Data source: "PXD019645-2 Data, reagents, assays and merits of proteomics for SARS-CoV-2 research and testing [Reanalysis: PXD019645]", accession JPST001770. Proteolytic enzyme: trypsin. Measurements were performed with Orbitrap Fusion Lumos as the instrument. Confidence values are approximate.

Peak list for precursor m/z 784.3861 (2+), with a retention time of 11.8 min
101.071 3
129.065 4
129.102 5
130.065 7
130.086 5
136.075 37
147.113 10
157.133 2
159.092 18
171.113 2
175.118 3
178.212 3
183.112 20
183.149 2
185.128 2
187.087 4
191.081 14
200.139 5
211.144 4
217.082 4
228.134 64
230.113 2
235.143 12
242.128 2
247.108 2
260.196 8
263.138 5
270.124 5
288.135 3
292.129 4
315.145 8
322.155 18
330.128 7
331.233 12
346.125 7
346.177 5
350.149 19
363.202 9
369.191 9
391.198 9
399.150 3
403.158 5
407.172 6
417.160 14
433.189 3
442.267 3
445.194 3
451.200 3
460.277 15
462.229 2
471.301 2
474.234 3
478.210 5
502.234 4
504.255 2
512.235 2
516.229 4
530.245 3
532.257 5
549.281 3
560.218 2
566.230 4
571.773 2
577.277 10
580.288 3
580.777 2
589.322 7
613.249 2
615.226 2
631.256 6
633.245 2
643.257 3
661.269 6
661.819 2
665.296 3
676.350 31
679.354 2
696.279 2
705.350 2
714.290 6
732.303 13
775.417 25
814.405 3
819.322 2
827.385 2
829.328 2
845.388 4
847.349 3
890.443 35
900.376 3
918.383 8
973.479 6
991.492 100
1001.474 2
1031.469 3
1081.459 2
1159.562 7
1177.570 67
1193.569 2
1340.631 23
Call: GAVYWTDVSEEAIK (firm, 99%)
Modifications: none
Elemental formula: C71H106N16O24
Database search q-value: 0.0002
Peaks accounted for:
* 101.071 = a2
* 129.065 = b2
* 129.102 = y1-18
* 130.086 = y1-17
* 136.075 = imm Y
* 147.113 = y1
* 157.133 = internal-AI-28
* 159.092 = imm W
* 171.113 = internal-AV
* 185.128 = internal-AI
* 200.139 = a3
* 217.082 = internal-TD
* 228.134 = b3
* 235.143 = internal-VY-28
* 260.196 = y2
* 263.138 = internal-VY
* 270.124 = internal-WT-18
* 288.135 = internal-WT
* 322.155 = internal-YW-28
* 330.128 = internal-EEA
* 331.233 = y3
* 346.125 = internal-SEE
* 350.149 = internal-YW
* 363.202 = a4
* 391.198 = b4
* 403.158 = internal-WTD
* 417.160 = internal-SEEA
* 433.189 = internal-YWT-18
* 442.267 = y4-18
* 445.194 = internal-VSEE
* 451.200 = internal-YWT
* 460.277 = y4
* 549.281 = a5
* 577.277 = b5
* 580.288 = y10-18^2
* 580.777 = y10-17^2
* 589.322 = y5
* 661.819 = y11-18^2
* 676.350 = y6
* 775.417 = y7
* 890.443 = y8
* 973.479 = y9-18
* 991.492 = y9
* 1159.562 = y10-18
* 1177.570 = y10
* 1340.631 = y11